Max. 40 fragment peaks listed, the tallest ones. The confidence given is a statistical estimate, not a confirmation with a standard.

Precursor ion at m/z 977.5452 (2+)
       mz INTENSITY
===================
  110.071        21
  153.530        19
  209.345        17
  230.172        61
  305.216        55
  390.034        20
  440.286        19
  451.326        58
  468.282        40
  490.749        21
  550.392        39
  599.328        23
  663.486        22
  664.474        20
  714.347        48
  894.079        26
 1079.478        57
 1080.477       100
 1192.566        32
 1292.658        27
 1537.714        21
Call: (+304.21)-YMDSYDIVLVK(+304.21), probability 0.90
Chemical formula: C78[13C]14H146N14[15N]4O25S | Monoisotopic mass: 1953.0778 Da | Explained intensity: 53% | Observed mass: 1953.076 Da | Order not fixed by the main ion series: S4-D6
Ion assignments: {"451.326": "y(1)", "1079.478": "b(6)", "305.216": "tag ion", "714.347": "b(3)", "468.282": "b(1)", "550.392": "y(2)", "1192.566": "b(7)", "599.328": "b(2)", "663.486": "y(3)", "440.286": "a(1)"}

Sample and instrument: Sample species: Mus musculus. Experimental condition: material: medial prefrontal cortex. Proteins were digested with trypsin. The spectra were recorded on Orbitrap Fusion Lumos.